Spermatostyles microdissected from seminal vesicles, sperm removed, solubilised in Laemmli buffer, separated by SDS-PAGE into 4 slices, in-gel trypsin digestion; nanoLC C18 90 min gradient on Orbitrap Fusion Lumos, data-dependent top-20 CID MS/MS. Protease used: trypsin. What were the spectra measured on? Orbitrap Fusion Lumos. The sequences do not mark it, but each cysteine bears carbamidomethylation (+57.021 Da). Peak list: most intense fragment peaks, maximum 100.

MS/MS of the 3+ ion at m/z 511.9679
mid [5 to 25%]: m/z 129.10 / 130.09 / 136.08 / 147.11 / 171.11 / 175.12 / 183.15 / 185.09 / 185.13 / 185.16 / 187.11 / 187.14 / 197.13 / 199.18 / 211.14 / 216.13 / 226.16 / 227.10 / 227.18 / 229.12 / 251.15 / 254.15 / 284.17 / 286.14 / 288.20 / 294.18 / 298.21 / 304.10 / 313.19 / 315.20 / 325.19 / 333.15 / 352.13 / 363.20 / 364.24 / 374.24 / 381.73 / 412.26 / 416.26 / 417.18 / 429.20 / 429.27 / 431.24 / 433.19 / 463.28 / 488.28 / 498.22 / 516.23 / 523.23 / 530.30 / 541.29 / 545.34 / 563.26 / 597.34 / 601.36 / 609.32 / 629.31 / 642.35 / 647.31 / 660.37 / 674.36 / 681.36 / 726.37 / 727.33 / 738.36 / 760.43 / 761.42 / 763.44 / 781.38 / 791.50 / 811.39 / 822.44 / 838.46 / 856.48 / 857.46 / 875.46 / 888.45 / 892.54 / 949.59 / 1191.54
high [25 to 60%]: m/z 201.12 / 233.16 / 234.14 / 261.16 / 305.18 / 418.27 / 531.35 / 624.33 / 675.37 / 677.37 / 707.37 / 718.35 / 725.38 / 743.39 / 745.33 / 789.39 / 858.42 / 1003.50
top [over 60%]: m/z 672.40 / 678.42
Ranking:
#1 KVSPETTLFIIASK, probability 0.99
Modified residues: none
Chemical formula: C71H120N16O21
Precursor mass error: +0.3 ppm
Share of listed intensity explained: 38%
Backbone bonds with an ion: 11 of 13
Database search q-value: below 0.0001
Source protein: Glucose-6-phosphate isomerase (g.34573, A0A1B6EI91)
Location: 7-20
Measured neutral mass: 1532.882 Da
Order not shown by the fragments: K1-S3
Peak identities: 129.10 = y1-H2O, 130.09 = y1-NH3, 147.11 = y1, 201.12 = y4-NH3(2+), 211.14 = b2-NH3, 216.13 = y2-H2O, 234.14 = y2, 298.21 = IIA internal, 305.18 = y3, 315.20 = b3, 363.20 = b7-H2O(2+), 374.24 = LFI internal, 412.26 = b4, 418.27 = y4, 429.20 = PETT internal, 531.35 = y5, 541.29 = b5, 624.33 = b6-H2O, 642.35 = b6, 678.42 = y6, 725.38 = b7-H2O, 726.37 = b7-NH3, 743.39 = b7, 791.50 = y7, 838.46 = b8-H2O, 856.48 = b8